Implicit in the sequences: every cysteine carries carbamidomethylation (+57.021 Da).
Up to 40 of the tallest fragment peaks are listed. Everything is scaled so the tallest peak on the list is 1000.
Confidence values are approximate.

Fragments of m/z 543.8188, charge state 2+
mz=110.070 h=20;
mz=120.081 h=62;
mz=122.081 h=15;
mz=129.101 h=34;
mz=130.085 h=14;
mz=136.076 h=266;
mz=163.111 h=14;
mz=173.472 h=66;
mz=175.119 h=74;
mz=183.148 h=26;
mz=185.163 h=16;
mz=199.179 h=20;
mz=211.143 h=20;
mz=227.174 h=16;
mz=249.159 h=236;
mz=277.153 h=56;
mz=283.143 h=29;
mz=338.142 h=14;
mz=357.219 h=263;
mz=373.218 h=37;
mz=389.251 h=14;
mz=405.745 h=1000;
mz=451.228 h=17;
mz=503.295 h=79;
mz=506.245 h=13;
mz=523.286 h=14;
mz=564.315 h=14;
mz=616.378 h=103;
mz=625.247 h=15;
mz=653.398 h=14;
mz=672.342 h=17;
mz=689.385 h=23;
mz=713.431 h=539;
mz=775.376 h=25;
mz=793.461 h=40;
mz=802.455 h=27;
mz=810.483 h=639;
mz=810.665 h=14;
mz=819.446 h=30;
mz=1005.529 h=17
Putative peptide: LYPPLNTIR
Estimated confidence: near certain, 99%
Elemental formula: C51H83N13O13
Monoisotopic mass: 1085.6233 Da
Error: -0.3 ppm
Intensity explained: 85%
Bond coverage: 6 of 8
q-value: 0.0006
Protein: NADP-dependent malic enzyme (Me1, P06801)
Residues whose order the peaks leave open: L1-Y2, T7-I8
Ion assignments:
y7^2+: 405.745
y7: 810.483
y6: 713.431
imm. Y: 136.076
y6^2+: 357.219
a2: 249.159
y5: 616.378
y4: 503.295
y1: 175.119
b2: 277.153
y7-NH3: 793.461
internal PL-CO: 183.148
internal PL: 211.143
y3: 389.251
internal PPLNT: 523.286

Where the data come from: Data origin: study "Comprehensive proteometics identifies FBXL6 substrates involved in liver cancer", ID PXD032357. The origin of the sample is Mus musculus. Experimental condition: material: liver tissue; health: normal tissue. Cleavage enzyme: trypsin. Spectra from Orbitrap Fusion, fragmentation method HCD.